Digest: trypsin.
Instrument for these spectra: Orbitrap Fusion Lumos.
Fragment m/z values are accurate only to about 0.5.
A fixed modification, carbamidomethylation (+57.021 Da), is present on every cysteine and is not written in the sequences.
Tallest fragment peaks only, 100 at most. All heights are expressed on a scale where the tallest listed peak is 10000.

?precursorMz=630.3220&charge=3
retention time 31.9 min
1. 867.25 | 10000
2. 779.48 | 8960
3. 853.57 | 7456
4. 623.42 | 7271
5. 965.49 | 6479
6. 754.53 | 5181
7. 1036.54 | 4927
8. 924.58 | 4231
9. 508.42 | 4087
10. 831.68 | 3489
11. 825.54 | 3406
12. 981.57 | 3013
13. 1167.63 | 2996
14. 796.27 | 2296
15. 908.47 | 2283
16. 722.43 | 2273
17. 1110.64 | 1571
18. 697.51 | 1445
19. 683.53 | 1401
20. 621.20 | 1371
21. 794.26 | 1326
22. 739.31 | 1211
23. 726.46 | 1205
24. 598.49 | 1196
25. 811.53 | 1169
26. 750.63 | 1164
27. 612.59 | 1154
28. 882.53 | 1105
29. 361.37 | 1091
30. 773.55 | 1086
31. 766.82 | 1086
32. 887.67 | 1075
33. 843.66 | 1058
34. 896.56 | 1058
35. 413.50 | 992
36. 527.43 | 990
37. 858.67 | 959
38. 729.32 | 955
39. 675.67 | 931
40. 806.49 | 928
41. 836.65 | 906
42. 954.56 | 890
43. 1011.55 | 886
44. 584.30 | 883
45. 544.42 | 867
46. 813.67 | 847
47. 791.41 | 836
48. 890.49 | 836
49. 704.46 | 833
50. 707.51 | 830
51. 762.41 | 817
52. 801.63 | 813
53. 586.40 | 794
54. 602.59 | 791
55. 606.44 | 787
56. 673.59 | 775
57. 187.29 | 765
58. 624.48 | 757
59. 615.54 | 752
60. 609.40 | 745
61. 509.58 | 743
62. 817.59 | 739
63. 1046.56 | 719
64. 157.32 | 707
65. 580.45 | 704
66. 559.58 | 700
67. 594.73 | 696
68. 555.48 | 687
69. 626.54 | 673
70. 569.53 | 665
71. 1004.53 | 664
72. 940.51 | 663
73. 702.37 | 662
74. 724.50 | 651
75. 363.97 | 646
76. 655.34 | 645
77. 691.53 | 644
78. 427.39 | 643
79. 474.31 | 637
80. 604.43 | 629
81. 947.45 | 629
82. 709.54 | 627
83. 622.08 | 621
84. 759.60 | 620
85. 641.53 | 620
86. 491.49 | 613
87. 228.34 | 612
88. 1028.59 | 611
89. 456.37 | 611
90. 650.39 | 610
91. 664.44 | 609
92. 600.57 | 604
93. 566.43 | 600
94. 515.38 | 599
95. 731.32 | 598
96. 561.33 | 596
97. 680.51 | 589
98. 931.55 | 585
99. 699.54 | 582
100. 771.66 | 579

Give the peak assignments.
- y3+, 361.37
- y4+, 508.42
- y5+, 623.42
- y6+, 722.43
- y7+, 779.48
- y8+, 908.47
- y9+, 965.49
- y10+, 1036.54
- y14++, 739.31
- y15++, 796.27
- y16++, 831.68
- y17++, 867.25
- b3+, 228.34
- b7+, 683.53
- b8+, 754.53
- b9+, 853.57
- b9++, 427.39
- b10+, 924.58
- b11+, 981.57
- b12+, 1110.64
- b13+, 1167.63
- b13++, 584.30
- b15++, 691.53
- y6-H2O+, 704.46
- y7-NH3+, 762.41
- y8-H2O+, 890.49
- y9-H2O+, 947.45
- a8+, 726.46
- y4+ M+1, 509.58
- y5+ M+1, 624.48

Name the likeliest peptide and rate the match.
GVAALRDAVAGEGVDFGER
Confidence in the match: 99%

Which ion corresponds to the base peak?
For m/z 867.25, the assignment is y17++: the last 17 residues (AALRDAVAGEGVDFGER), charge 2+.

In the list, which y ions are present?
y3, y4, y5, y6, y7, y8, y9, y10, y14, y15, y16 and y17.